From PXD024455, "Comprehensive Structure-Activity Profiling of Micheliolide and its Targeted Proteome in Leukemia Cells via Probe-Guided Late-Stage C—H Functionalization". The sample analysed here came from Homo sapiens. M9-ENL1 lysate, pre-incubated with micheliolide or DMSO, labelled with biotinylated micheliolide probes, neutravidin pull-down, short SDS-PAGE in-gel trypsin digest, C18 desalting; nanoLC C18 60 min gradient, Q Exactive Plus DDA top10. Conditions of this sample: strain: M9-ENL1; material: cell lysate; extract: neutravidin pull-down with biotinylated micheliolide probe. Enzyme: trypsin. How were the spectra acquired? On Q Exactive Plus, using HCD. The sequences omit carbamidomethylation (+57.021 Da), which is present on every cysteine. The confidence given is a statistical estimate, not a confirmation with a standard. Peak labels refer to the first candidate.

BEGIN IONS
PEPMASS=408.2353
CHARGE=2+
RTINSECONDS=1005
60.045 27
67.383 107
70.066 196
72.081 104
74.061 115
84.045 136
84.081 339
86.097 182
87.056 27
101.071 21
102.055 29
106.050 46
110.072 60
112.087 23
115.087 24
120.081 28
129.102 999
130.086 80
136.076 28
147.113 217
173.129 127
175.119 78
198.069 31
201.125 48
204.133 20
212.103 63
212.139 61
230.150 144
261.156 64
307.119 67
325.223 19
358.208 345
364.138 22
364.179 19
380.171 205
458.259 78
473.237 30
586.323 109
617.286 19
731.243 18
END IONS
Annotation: y1 +K 147.113, y2 +N 261.156, y3 +P 358.208, y4 +D 473.237, y5 +L 586.323, b2 +TK 230.150, b4 +LD 458.259, y1-H2O 129.102, y1-NH3 130.086, b2-H2O 212.139, b3-H2O 325.223, a1 74.061, imm. P 70.066, imm. K-NH3 84.081, imm. L/I 86.097, imm. N 87.056
Call: TKLDPNK
Reliability: near certain, 99%
Modified residues: none | Mass error: +1.4 ppm | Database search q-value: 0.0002 | Protein: Dedicator of cytokinesis protein 8 (DOCK8, Q8NF50) | Protein positions: 1854-1860 | Precursor neutral mass: 814.456 Da | Order not fixed by the main ion series: T1-K2